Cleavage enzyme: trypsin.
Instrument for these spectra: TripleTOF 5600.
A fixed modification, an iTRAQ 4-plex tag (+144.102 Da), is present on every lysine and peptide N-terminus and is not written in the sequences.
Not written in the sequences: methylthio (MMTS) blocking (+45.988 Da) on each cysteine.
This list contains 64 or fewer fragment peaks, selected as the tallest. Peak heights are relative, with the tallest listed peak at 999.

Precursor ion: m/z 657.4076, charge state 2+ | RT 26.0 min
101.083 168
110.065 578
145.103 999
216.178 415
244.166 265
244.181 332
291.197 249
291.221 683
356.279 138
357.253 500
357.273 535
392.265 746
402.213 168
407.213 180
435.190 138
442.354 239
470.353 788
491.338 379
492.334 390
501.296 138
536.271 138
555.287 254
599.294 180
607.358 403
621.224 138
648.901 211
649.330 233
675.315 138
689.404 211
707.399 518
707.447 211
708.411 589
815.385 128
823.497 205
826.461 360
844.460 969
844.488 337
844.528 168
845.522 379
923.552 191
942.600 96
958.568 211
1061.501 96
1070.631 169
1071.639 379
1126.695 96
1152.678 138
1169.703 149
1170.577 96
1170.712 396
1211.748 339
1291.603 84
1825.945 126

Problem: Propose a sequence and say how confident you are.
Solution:
* VLIHTDVTK (0.99)

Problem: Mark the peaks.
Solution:
b1	244.181
y1	291.221
y2	392.265
a3	442.354
b3	470.353
y3	491.338
parent-NH3²⁺	648.901
y5-H2O	689.404
y5	707.399
b6	823.497
y6-H2O	826.461
y6	844.460
y8	1070.631

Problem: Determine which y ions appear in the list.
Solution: y1, y2, y3, y5, y6 and y8.

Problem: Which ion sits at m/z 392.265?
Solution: m/z: 392.265 | Ion: y2 | Description: the last 2 residues (TK), charge 1+